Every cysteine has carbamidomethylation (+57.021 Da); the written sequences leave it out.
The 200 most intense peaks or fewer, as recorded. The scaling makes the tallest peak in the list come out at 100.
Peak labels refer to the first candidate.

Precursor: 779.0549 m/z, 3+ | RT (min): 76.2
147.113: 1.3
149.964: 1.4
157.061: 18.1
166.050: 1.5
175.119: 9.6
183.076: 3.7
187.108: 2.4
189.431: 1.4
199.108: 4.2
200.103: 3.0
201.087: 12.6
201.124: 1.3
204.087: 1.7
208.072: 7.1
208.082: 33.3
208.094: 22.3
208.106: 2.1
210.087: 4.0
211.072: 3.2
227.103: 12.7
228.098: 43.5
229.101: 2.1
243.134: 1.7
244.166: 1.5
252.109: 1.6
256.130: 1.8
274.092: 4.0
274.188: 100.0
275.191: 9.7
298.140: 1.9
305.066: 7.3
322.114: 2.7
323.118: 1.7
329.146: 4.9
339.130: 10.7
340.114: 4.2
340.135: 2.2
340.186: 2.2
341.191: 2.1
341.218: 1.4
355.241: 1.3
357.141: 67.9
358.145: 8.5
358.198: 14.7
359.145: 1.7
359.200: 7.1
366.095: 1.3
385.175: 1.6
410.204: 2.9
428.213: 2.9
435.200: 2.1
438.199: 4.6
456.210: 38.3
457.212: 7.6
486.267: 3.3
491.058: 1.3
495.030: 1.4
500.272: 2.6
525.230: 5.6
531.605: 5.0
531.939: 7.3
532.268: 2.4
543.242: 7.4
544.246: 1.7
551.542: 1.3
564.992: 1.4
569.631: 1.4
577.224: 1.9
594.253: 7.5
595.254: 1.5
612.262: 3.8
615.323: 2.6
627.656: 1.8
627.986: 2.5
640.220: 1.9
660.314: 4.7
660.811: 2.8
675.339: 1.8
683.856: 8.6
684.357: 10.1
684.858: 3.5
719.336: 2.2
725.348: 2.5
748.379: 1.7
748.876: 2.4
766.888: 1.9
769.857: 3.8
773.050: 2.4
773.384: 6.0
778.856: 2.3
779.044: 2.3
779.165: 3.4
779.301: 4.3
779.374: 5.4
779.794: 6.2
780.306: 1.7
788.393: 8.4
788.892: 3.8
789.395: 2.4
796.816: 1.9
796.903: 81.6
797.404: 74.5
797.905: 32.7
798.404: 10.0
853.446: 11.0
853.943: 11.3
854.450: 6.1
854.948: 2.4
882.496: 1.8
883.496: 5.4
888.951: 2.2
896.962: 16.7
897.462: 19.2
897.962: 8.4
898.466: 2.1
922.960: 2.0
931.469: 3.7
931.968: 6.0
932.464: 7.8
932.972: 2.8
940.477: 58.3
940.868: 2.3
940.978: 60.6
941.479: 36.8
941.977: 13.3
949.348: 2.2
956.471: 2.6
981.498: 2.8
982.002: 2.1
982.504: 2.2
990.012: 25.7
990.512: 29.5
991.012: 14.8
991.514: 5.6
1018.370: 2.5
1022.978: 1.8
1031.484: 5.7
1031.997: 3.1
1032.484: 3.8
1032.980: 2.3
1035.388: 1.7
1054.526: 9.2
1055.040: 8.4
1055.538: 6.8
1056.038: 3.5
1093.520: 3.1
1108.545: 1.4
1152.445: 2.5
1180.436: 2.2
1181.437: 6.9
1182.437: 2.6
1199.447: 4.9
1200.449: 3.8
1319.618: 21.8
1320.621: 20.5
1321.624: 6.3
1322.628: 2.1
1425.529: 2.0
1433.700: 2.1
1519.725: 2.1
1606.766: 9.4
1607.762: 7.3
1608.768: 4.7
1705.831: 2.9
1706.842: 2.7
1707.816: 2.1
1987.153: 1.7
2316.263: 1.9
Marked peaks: 175.119: y1 +R; 274.188: y2 +V; 486.267: y4 +PD; 615.323: y10++; 683.856: y11++ +H; 748.379: y12++ +E; 796.903: y13++ +P; 853.446: y14++ +I; 896.962: y15++ +S; 940.477: y16++ +S; 990.012: y17++ +V; 1054.526: y18++ +E; 157.061: b1 +[+27.9949]-Q; 228.098: b2 +A; 357.141: b3 +E; 456.210: b4 +V; 543.242: b5 +S; 1031.484: b18++; 675.339: y11-NH3++; 788.393: y13-NH3++; 931.469: y16-H2O++; 931.968: y16-NH3++; 981.498: y17-NH3++; 210.087: b2-H2O; 211.072: b2-NH3; 339.130: b3-H2O; 340.114: b3-NH3; 438.199: b4-H2O; 525.230: b5-H2O; 612.262: b6-H2O; 725.348: b7-H2O; 1022.978: b18-NH3++; 200.103: a2; 329.146: a3; 428.213: a4; 773.050: precursor-H2O+++; 773.384: precursor-NH3+++; 183.076: internal AE-H2O; 187.108: internal VS; 199.108: internal PE-CO; 201.087: internal AE; 201.124: internal SI; 227.103: internal PE; 340.186: internal IPE; 229.101: b2 M+1; 275.191: y2 M+1; 340.135: b3-H2O M+1; 358.145: b3 M+1; 359.145: b3 M+2; 457.212: b4 M+1; 544.246: b5 M+1; 684.357: y11++ M+1; 684.858: y11++ M+2; 748.876: y12++ M+1; 788.892: y13-NH3++ M+1; 789.395: y13-NH3++ M+2; 797.404: y13++ M+1; 797.905: y13++ M+2; 798.404: y13++ M+3; 853.943: y14++ M+1; 854.450: y14++ M+2; 854.948: y14++ M+3; 897.462: y15++ M+1; 897.962: y15++ M+2; 898.466: y15++ M+3; 932.464: y16-NH3++ M+1; 932.972: y16-NH3++ M+2; 940.978: y16++ M+1; 941.479: y16++ M+2; 941.977: y16++ M+3; 982.002: y17-NH3++ M+1; 982.504: y17-NH3++ M+2; 990.512: y17++ M+1; 991.012: y17++ M+2; 991.514: y17++ M+3
Possible sequences:
1) [+27.9949]-QAEVSSIPEHLTNCVRPDVR | 90%
Modifications: formylation on the N-terminus
Formula: C97H159N31O34S
Calculated mass: 2334.1386 Da
Precursor mass error: +1.8 ppm
Cleavages seen: 13 of 19
Species: Mus musculus
Observed mass: 2334.143 Da

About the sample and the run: This sample is of Mus musculus origin. The sample: material: cerebrospinal fluid. The proteins had been digested by trypsin. Fragmentation: HCD; instrument: Q Exactive HF.